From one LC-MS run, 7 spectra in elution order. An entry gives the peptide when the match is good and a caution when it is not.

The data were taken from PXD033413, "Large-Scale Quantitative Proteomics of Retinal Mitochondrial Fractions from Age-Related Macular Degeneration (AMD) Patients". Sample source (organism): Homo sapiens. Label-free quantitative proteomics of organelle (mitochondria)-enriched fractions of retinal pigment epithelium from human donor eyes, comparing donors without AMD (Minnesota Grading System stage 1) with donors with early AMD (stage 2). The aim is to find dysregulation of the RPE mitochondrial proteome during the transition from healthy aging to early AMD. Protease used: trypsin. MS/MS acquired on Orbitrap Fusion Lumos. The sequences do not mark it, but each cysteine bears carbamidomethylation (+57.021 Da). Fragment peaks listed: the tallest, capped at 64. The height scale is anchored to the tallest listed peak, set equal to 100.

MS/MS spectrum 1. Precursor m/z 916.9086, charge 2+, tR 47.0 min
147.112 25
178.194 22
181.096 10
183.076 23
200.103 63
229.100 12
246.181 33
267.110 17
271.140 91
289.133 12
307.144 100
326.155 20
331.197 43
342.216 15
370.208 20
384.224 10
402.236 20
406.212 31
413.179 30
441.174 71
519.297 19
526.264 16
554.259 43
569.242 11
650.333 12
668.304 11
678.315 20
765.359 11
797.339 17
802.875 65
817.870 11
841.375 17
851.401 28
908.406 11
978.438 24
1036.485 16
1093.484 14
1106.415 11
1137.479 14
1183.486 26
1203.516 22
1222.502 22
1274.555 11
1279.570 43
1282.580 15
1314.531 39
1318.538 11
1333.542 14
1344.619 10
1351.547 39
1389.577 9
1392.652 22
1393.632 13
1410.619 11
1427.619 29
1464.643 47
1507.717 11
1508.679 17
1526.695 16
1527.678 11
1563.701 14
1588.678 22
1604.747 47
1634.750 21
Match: SSEHINEGET(fo)AMLVCK (probable, 85%)
PTMs: formylation on T10
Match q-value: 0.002
Neutral mass: 1831.803 Da
Residues whose order the peaks leave open: S1-E3, G8-A11
Fragment matches: 147.11: y1+, 307.14: y2+, 406.21: y3+, 519.30: y4+, 650.33: y5+, 1036.49: y9+, 1279.57: y11+, 1392.65: y12+, 765.36: y13++, 441.17: b4+, 554.26: b5+, 668.30: b6+, 797.34: b7+, 1183.49: b11+, 1314.53: b12+, 1427.62: b13+, 1526.70: b14+, 289.13: y2-H2O+, 1508.68: b14-H2O+, 413.18: a4+, 526.26: a5+, 908.41: precursor-NH3++

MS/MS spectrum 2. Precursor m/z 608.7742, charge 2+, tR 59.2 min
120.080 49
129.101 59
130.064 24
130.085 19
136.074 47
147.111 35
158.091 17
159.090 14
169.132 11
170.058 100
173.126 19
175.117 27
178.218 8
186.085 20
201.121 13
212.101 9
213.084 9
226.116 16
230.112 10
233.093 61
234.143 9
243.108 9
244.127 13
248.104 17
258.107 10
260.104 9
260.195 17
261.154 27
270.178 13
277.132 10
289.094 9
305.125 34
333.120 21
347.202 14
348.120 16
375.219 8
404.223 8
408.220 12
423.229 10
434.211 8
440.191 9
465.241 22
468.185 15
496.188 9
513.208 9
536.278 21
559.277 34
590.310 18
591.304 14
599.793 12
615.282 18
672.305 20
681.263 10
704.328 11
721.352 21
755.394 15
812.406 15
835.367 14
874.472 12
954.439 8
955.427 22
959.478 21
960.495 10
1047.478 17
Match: no peptide assigned
Neutral mass: 1215.534 Da

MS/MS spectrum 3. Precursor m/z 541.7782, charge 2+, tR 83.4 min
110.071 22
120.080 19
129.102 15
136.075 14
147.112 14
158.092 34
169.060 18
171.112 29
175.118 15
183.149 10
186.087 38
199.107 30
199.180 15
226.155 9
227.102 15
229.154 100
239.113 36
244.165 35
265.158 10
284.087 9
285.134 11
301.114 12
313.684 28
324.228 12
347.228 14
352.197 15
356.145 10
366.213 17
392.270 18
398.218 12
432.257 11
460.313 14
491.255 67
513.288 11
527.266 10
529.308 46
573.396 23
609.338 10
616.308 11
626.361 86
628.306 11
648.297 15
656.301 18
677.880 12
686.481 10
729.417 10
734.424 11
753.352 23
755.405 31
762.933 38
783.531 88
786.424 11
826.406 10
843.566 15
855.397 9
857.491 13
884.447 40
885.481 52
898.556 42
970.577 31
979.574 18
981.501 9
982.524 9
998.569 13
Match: TPEELFHPL (confident, 99%)
PTMs: none
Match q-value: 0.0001
Neutral mass: 1081.542 Da
Termini: one end was not made by the enzyme
Residues whose order the peaks leave open: L5-F6, P8-L9
Fragment matches: 229.15: y2+, 366.21: y3+, 626.36: y5+, 313.68: y5++, 755.41: y6+, 884.45: y7+, 981.50: y8+, 491.26: y8++, 199.11: b2+, 171.11: a2+, 356.15: internal-PEE, 398.22: internal-LFH, 753.35: internal-PEELFH, 110.07: H immonium, 120.08: F immonium

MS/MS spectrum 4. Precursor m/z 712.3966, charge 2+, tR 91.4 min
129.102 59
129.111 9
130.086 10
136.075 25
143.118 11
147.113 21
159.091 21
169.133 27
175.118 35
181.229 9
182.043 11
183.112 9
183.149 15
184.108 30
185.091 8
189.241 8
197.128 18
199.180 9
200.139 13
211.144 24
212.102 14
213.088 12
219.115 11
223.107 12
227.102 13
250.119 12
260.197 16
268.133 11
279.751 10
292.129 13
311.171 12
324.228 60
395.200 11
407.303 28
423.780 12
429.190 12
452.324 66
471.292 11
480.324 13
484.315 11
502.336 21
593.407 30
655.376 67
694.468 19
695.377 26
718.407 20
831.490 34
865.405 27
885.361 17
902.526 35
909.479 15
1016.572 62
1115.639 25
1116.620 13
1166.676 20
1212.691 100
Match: NPPVNAIS(fo)TTLLR (likely, 65%); or NPPVNAIST(fo)TLLR (unlikely, 25%)
Neutral mass: 1422.779 Da
Fragment matches, assuming the first: 175.12: y1+, 502.34: y4+, 718.41: y6+, 831.49: y7+, 902.53: y8+, 1016.57: y9+, 1115.64: y10+, 1212.69: y11+, 655.38: y12++, 212.10: b2+, 292.13: b3-NH3+, 184.11: a2+, 311.17: internal-PVN

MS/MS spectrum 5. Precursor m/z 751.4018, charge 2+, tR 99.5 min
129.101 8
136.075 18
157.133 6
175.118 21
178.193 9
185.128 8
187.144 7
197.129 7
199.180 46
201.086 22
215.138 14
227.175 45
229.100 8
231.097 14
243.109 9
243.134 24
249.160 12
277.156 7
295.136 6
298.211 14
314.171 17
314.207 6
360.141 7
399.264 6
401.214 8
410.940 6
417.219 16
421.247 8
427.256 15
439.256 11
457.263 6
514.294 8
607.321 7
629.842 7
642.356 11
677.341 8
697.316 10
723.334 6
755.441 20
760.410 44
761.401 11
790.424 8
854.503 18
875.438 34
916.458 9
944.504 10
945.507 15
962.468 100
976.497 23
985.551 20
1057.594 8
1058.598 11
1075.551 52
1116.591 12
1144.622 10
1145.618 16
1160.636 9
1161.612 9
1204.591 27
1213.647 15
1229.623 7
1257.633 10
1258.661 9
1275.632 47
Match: LLAELSS(fo)PFVNQR (probable, 90%)
PTMs: formylation on S7
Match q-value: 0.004
Neutral mass: 1500.789 Da
Residues whose order the peaks leave open: P8-V10, N11-Q12
Fragment matches: 175.12: y1+, 417.22: y3+, 760.41: y6+, 875.44: y7+, 962.47: y8+, 1075.55: y9+, 1204.59: y10+, 1275.63: y11+, 227.18: b2+, 298.21: b3+, 427.26: b4+, 199.18: a2+, 157.13: internal-LA-CO, 185.13: internal-LA, 201.09: internal-AE, 215.14: internal-EL-CO, 243.11: internal-NQ, 243.13: internal-EL, 314.17: internal-LAE

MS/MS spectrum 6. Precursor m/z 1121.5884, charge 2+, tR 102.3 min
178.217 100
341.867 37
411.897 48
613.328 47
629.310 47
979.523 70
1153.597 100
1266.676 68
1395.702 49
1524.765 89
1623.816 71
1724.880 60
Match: KLFETVEELSSPLTAHVT(fo)GR (unlikely, 20%); or KLFETVEELSSPLT(fo)AHVTGR (unlikely, 15%)
Neutral mass: 2241.162 Da
Fragment matches, assuming the first: 979.52: y9+, 1153.60: y11+, 1266.68: y12+, 1395.70: y13+, 1524.77: y14+, 1623.82: y15+, 1724.88: y16+

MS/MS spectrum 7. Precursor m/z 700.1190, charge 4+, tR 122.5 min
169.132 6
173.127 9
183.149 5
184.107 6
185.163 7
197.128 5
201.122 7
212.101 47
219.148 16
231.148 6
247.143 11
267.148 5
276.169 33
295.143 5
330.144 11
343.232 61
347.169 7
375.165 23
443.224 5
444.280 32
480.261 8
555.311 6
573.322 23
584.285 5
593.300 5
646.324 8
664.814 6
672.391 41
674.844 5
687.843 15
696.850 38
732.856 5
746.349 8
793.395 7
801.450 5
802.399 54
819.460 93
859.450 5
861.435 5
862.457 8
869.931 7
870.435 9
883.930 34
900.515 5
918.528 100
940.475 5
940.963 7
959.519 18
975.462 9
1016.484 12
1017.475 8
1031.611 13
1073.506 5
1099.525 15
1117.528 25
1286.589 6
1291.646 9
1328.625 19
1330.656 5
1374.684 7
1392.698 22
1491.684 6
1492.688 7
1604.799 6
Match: no confident match
Neutral mass: 2796.447 Da